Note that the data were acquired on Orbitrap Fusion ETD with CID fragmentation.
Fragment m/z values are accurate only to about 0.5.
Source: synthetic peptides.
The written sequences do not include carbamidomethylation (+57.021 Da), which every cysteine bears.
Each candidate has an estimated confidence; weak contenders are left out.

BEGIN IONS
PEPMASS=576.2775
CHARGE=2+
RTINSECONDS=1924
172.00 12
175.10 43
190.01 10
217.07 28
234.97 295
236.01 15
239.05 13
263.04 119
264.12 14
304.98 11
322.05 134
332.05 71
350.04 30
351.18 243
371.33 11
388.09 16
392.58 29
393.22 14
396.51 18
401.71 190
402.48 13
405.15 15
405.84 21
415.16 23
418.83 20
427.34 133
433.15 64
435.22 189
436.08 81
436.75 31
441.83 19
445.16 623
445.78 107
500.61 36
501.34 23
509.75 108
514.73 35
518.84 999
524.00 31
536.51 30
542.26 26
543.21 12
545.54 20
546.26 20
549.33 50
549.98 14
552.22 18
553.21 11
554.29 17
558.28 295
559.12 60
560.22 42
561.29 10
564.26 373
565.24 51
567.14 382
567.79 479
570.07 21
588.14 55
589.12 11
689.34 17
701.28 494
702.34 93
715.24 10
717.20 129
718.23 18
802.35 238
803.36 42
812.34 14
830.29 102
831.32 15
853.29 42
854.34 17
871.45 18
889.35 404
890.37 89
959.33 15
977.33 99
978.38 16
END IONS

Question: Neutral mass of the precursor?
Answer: The neutral mass is 1150.540 Da, from (m/z − 1.00728) × 2.

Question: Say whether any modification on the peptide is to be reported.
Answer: No, there is none to report.

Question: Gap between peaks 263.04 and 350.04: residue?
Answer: A gap of 87.00 fits serine (S), residue mass 87.03.

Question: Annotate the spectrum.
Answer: y1 = 175.10; y3 = 435.22; y4 = 564.26; y5 = 701.28; y5++ = 351.18; y6 = 802.35; y6++ = 401.71; y7 = 889.35; y7++ = 445.16; y8++ = 518.84; b2 = 263.04; b3 = 350.04; b5 = 588.14; b6 = 717.20; b7 = 830.29; b8 = 977.33; y8-H2O++ = 509.75; b3-H2O = 332.05; b4-H2O = 433.15; b5-H2O = 570.07; a2 = 234.97; a3 or y2 = 322.05; precursor-H2O++ = 567.14; y4 iso1 = 565.24; b5 iso1 = 589.12; y5 iso1 = 702.34; b6 iso1 = 718.23; y6 iso1 = 803.36; b7 iso1 = 831.32; y7 iso1 = 890.37; b8 iso1 = 978.38

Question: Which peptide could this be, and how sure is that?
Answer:
  DFSTHEIFR 99%

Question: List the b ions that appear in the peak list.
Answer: b2, b3, b5, b6, b7 and b8.

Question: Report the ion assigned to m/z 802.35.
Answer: The peak at m/z 802.35 belongs to y6, i.e. the last 6 residues (THEIFR), charge 1+.

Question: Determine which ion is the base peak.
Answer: Peak at m/z 518.84, assigned y8++: the last 8 residues (FSTHEIFR), charge 2+.

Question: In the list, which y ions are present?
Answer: y1, y3, y4, y5, y6, y7 and y8.